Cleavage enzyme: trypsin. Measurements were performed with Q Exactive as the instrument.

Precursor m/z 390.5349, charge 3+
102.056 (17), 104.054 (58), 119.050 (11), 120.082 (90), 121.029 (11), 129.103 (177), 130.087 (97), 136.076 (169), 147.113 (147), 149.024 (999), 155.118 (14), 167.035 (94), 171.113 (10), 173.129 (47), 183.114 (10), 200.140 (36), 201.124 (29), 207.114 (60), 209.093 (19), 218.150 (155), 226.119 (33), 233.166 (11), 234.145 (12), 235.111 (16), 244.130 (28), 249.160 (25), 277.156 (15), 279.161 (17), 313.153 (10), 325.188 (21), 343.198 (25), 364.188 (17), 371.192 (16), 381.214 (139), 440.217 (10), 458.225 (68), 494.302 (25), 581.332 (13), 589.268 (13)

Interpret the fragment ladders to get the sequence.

The precursor m/z of 390.5349 at charge 3+ translates to a neutral mass of 1168.583 Da.

The y series goes from the C-terminus, and its starting value is water plus a proton (19.018):
y1 147.113: +128.095 = K
y2 218.150: +71.037 = A
y3 381.214: +163.064 = Y
y4 494.302: +113.088 = L/I
y5 581.332: +87.030 = S
Going from the last y ion to the whole peptide (MH+): 588.26 = an unresolved gap

Start at 1.007 (a proton) and follow the b series from the N-terminus:
b2 244.130: +243.123 = possibly D + K, or R + S (order not shown)
b3 343.198: +99.068 = V
b4 458.225: +115.027 = D
b5 589.268: +131.043 = M

Combined: <gap 243.123>VDMSLYAK. These steps give only the mass of each gap. Read L as L or I.

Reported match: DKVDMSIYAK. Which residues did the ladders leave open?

DK weighs 243.122, for the gap of 243.123.
Calculated mass 1168.580 Da; observed 1168.583 Da.

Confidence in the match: 99%
Peaks accounted for: 104.05 imm. M | 129.10 y1-H2O | 130.09 y1-NH3 | 136.08 imm. Y | 147.11 y1 | 200.14 y2-H2O | 201.12 y2-NH3 | 218.15 y2 | 226.12 b2-H2O | 244.13 b2 | 325.19 b3-H2O | 343.20 b3 | 364.19 y3-NH3 | 381.21 y3 | 440.22 b4-H2O | 458.23 b4 | 494.30 y4 | 581.33 y5 | 589.27 b5